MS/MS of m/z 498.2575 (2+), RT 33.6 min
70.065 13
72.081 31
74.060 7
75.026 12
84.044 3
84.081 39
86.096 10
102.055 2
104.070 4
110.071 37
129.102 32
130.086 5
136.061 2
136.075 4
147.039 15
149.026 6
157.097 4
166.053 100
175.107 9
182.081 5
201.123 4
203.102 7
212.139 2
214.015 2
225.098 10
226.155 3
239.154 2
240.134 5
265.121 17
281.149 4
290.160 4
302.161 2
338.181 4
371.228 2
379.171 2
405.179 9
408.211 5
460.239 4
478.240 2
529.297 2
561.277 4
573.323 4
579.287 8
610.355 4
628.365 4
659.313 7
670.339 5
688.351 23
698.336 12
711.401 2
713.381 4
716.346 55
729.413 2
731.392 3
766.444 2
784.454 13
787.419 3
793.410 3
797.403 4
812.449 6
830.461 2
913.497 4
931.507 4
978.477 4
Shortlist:
1) TTKELGTVM[+15.9949] - very strong
Calculated monoisotopic mass: 994.5005 Da | Precursor error: -0.1 ppm | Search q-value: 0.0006 | Species: Homo sapiens
Fragment annotation:
Imm-V 72.081
a1 74.060
Imm-E-H2O 84.044
Imm-K-NH3 84.081
Imm-L/I 86.096
Imm-E 102.055
y1 166.053
a2 175.107
y2-CH4SO 201.123
b2 203.102
y2 265.121
internal KEL 371.228
y4-H2O 405.179
b4 460.239
b5 573.323
b7-H2O 713.381
y7-CH4SO 729.413
b7 731.392
y7 793.410
b8-H2O 812.449
b8 830.461
Probable second peptide in the scan: HSIPSGHVY/2 at m/z 498.75, with y1 182.081, b2 225.098, y2 281.149, b3 338.181, b6 579.287, y6 659.313, b7 716.346

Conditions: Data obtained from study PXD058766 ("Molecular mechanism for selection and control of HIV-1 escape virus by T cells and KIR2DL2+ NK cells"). Species in the dataset: Homo sapiens and Human immunodeficiency virus 1. Conditions of this sample: strain: CD4.221-C*12:02; material: B lymphoblastoid cells; treatment: HIV-1 NL4-3 infection; genotype: virus wild type; time: 3 days post infection; extract: HLA class I peptides (W6/32 immunoprecipitation); fraction: odd fraction pool. Digestion: none; peptides measured without protease treatment. Data acquired on Q Exactive HF.